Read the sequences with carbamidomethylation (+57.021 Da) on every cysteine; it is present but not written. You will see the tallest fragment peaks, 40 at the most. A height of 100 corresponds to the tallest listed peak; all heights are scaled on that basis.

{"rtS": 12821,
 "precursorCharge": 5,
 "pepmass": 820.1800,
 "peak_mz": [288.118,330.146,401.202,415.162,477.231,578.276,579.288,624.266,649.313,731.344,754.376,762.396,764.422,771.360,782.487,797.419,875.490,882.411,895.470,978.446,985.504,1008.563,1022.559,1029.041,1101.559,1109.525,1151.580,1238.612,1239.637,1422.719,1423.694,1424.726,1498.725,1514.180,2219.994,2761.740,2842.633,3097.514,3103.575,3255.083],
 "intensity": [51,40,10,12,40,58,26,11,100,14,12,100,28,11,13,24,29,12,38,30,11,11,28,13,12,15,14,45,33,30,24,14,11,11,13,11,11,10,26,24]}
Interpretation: SNNTSKPSHSVDAHTAEVNCLSFN[Deamidated]PYSEFILATGSADK - less likely, 35% / SNNTSKPSHSVDAHTAEVN[Deamidated]CLSFNPYSEFILATGSADK - less likely, 35% / SN[Deamidated]NTSKPSHSVDAHTAEVNCLSFNPYSEFILATGSADK - less likely, 5% / SNN[Deamidated]TSKPSHSVDAHTAEVNCLSFNPYSEFILATGSADK - less likely, 5%
Protein match: Histone-binding protein RBBP4 (RBBP4, Q09028); Location: 259-296; Organism: Homo sapiens
Matched peaks (best match): 401.202: internal-TAEV | 477.231: y5 | 578.276: y6 | 624.266: internal-PYSEF | 649.313: y7 | 762.396: y8 | 875.490: y9 | 882.411: b17^2 | 1022.559: y10 | 1109.525: y20-NH3^2 | 1151.580: y11 | 1238.612: y12 | 1498.725: y14

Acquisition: The specimen is from Homo sapiens. Digested with trypsin. Fragmentation used: HCD.